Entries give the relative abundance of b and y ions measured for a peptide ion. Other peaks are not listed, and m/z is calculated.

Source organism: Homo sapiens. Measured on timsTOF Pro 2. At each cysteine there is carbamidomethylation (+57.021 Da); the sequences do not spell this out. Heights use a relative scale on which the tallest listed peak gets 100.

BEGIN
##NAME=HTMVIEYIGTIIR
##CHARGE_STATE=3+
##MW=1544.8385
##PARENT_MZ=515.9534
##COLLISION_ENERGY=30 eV
|MZ|abundance|label|
|:---|:---|:---|
|559.356|100|y5|
|711.349|61|b6|
|502.335|46|y4|
|582.307|36|b5|
|672.440|34|y6|
|469.223|29|b4|
|239.114|25|b2|
|964.546|22|y8|
|874.413|19|b7|
|835.504|15|y7|
END

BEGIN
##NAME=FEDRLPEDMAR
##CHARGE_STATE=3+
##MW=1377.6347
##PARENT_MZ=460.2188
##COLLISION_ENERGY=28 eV
|MZ|abundance|label|
|:---|:---|:---|
|551.769|100|y9^2|
|616.290|97|y10^2|
|331.169|47|b5^2|
|492.223|46|y4|
|494.256|41|y8^2|
|718.319|33|y6|
|246.156|28|y2|
|377.197|28|y3|
|661.330|22|b5|
|758.383|19|b6|
|359.663|18|y6^2|
|831.403|18|y7|
|621.266|17|y5|
|548.246|16|b4|
END

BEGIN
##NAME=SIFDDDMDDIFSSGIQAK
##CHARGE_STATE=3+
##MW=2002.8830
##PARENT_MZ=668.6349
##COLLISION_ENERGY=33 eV
|MZ|abundance|label|
|:---|:---|:---|
|837.446|100|y8|
|578.246|97|b5|
|346.208|92|y3|
|230.150|90|y4^2|
|690.378|68|y7|
|463.219|62|b4|
|693.273|61|b6|
|459.293|57|y4|
|516.314|53|y5|
|1065.557|46|y10|
|1054.367|45|b9|
|603.346|43|y6|
|1180.584|42|y11|
|1167.451|37|b10|
|950.531|24|y9|
END

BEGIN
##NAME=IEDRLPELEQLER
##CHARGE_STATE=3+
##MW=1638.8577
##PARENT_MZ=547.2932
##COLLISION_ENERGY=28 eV
|MZ|abundance|label|
|:---|:---|:---|
|545.304|100|y4|
|763.894|76|y12^2|
|507.267|65|y8^2|
|304.162|64|y2|
|699.373|60|y11^2|
|674.347|57|y5|
|483.766|56|b8^2|
|627.346|51|b5|
|548.288|49|b9^2|
|787.431|49|y6|
|358.161|46|b3|
|417.246|43|y3|
|1013.526|40|y8|
|427.224|36|b7^2|
|1095.568|35|b9|
|243.134|34|b2|
|514.262|33|b4|
|916.473|32|y7|
|853.441|28|b7|
END

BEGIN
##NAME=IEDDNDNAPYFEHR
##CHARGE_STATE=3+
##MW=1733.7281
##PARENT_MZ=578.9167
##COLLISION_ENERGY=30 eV
|MZ|abundance|label|
|:---|:---|:---|
|848.405|100|y6|
|751.352|71|y5|
|811.329|68|y13^2|
|588.289|59|y4|
|441.220|50|y3|
|424.706|47|y6^2|
|473.188|47|b4|
|243.134|45|b2|
|631.781|44|y10^2|
|816.301|41|b7|
|919.442|38|y7|
|702.258|34|b6|
|1148.512|33|y9|
|746.808|33|y12^2|
|887.338|31|b8|
|312.178|26|y2|
|358.161|25|b3|
|1033.485|23|y8|
|587.231|22|b5|
|689.295|8|y11^2|
END

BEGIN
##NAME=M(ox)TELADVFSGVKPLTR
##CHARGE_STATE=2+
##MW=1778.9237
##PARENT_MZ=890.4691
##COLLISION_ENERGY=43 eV
|MZ|abundance|label|
|:---|:---|:---|
|486.303|100|y4|
|562.254|85|b5|
|378.133|85|b3|
|713.467|75|y6|
|1289.721|69|y12|
|614.398|62|y5|
|1218.684|62|y11|
|491.217|61|b4|
|677.281|60|b6|
|857.520|55|y8|
|1103.657|54|y10|
|1004.589|43|y9|
|770.488|43|y7|
|776.349|23|b7|
|1294.635|18|b12|
END

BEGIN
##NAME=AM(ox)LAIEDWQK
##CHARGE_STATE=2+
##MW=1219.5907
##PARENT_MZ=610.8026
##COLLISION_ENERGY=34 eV
|MZ|abundance|label|
|:---|:---|:---|
|705.320|100|y5|
|1002.525|86|y8|
|818.404|80|y6|
|576.278|79|y4|
|403.201|72|b4|
|332.164|58|b3|
|889.441|50|y7|
END

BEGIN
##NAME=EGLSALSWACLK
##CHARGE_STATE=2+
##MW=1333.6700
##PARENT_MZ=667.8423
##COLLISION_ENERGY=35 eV
|MZ|abundance|label|
|:---|:---|:---|
|491.265|100|y4|
|571.309|96|b6|
|948.497|70|y8|
|677.344|63|y5|
|764.376|49|y6|
|1035.529|43|y9|
|877.460|35|y7|
|458.225|16|b5|
END